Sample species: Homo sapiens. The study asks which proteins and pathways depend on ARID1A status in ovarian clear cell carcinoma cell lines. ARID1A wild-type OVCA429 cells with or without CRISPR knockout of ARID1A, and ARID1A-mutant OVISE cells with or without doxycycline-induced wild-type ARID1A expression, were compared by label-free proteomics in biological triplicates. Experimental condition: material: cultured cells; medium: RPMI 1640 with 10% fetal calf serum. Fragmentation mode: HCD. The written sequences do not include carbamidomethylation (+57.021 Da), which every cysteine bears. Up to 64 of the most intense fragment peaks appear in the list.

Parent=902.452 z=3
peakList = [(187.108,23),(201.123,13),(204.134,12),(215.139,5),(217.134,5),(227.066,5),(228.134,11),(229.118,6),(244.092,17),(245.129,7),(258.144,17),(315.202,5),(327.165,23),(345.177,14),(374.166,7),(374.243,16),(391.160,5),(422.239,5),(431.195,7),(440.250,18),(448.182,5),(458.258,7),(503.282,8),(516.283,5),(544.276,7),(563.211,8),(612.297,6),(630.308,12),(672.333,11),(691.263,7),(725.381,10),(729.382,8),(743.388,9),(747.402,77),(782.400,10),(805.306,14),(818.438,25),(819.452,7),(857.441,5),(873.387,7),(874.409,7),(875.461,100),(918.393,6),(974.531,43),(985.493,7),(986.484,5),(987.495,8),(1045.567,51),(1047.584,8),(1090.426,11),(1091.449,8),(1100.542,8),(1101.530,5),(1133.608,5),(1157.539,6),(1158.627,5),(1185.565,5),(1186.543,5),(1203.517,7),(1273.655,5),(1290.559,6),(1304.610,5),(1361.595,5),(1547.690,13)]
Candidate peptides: {"SVASIGDINQDGFQDIAVGAPFEGLGK": "firm, 99%"}
Modified residues: none
Formula: C119H185N31O41
Explained intensity: 73%
Backbone bonds with an ion: 19 of 26
Precursor neutral mass: 2704.334 Da
Fragment assignments: 187.108: b2 | 201.123: internal-SI | 204.134: y2 | 217.134: internal-PF-28 | 228.134: internal-IN | 229.118: internal-DI | 244.092: internal-QD | 245.129: internal-PF | 258.144: b3 | 327.165: b4-18 | 345.177: b4 | 374.243: y4 | 391.160: internal-FQD | 440.250: b5-18 | 448.182: internal-QDGF | 458.258: b5 | 503.282: y5 | 544.276: internal-PFEGL | 612.297: b7-18 | 630.308: b7 | 725.381: b8-18 | 743.388: b8 | 747.402: y7 | 818.438: y8 | 857.441: b9 | 875.461: y9 | 974.531: y10 | 985.493: b10 | 1045.567: y11 | 1157.539: b12 | 1304.610: b13 | 1547.690: b15